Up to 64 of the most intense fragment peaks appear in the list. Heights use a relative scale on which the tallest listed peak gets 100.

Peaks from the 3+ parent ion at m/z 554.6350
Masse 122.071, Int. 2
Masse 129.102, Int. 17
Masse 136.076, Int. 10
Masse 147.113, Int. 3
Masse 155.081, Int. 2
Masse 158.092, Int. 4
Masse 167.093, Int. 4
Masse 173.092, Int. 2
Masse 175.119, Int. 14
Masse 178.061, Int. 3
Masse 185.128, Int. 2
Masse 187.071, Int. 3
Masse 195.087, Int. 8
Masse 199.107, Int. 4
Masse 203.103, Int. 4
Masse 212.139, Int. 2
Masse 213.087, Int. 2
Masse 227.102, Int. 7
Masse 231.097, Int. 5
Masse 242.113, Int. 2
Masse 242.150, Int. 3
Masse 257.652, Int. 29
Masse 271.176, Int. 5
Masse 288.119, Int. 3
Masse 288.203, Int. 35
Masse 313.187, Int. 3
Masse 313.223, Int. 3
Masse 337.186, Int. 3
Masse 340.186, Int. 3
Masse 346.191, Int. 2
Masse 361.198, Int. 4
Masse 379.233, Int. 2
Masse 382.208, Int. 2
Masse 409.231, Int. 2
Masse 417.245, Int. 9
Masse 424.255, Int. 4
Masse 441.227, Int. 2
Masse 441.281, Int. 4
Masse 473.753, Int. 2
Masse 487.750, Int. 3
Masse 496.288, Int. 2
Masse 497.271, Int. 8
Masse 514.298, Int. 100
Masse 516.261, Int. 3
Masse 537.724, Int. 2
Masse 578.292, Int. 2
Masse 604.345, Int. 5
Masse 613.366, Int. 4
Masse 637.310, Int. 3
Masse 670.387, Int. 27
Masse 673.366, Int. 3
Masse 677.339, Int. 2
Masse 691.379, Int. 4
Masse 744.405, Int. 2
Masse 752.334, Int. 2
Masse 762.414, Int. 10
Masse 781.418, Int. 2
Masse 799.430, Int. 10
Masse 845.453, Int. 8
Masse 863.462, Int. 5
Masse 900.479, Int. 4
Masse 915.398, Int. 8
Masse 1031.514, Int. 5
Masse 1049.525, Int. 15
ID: KALQYSATEGVPELR
Estimated confidence: confident, 99%
Modifications: none; Calculated monoisotopic mass: 1660.8784 Da; Precursor error: +2.8 ppm; Intensity explained: 84%; Protein match: Aminotransferase, class I (COPRO5265_0556, B5Y814); Protein positions: 63-77; Observed mass: 1660.883 Da
Peak labels:
y1	175.12
y2	288.20
y3	417.25
y4	514.30
y4²⁺	257.65
y5	613.37
y6	670.39
y7	799.43
y8	900.48
b3	313.22
b4	441.28
b5	604.35
b6	691.38
b6²⁺	346.19
b7	762.41
b8	863.46
b10	1049.53
y1-NH3	158.09
y2-NH3	271.18
y4-H2O	496.29
y4-NH3	497.27
y7-H2O	781.42
b4-NH3	424.26
b4-H2O²⁺	212.14
b6-H2O	673.37
b6-H2O²⁺	337.19
b8-H2O	845.45
b9-H2O²⁺	487.75
b10-H2O	1031.51
b10-H2O²⁺	516.26
int(AT-H2O)	155.08
int(AT)	173.09
int(AL)	185.13
int(EG)	187.07
int(PE-CO)	199.11
int(TE-CO)	203.10
int(TE-H2O)	213.09
int(PE)	227.10
int(TE)	231.10
int(LQ)	242.15
int(TEG)	288.12
int(ALQ)	313.19
int(PEL)	340.19
imm Y	136.08

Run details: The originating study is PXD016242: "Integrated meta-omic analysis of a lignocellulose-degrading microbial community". The sample: organism: SEM1b microbial consortium (Ruminiclostridium thermocellum, Coprothermobacter proteolyticus, Methanothermobacter thermautotrophicus and others); material: cells from culture; medium: spruce cellulose medium; time: 13 h. The peptides result from digestion with trypsin. Instrument = Q Exactive; fragmentation = HCD.